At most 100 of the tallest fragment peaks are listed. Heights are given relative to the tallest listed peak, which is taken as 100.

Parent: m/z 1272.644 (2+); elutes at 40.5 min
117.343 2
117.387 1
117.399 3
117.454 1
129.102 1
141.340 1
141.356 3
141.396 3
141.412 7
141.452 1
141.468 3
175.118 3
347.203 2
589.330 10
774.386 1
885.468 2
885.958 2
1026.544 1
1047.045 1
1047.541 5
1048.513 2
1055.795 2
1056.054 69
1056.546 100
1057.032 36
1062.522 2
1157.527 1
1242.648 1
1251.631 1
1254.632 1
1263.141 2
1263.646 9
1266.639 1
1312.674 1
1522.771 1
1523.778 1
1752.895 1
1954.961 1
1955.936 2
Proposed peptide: IGFDPMLPGFRHLPFNDLETAR as its M+1 isotope [uncertain, 40%]
Observed mass: 2543.273 Da (M+1 peak)
Explained peaks: 175.118 y1 | 347.203 y3 | 589.330 y5 | 774.386 b7 | 885.468 y15++ | 1047.045 y18-H2O++ | 1047.541 y18-NH3++ | 1056.054 y18++ | 1062.522 y9 | 1263.141 prec-H2O++ | 1263.646 prec-NH3++ | 1312.674 y11 | 1752.895 y15-NH3 | 1954.961 b17

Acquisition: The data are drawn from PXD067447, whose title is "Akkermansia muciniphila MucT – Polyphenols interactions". Source organism: Akkermansia muciniphila ATCC BAA-835. Sample conditions: strain: MucT (ATCC BAA-835); material: cells; medium: basal medium; treatment: vehicle control; time: 21 h. enzyme=trypsin. Instrument = Orbitrap Exploris 480; fragmentation = HCD.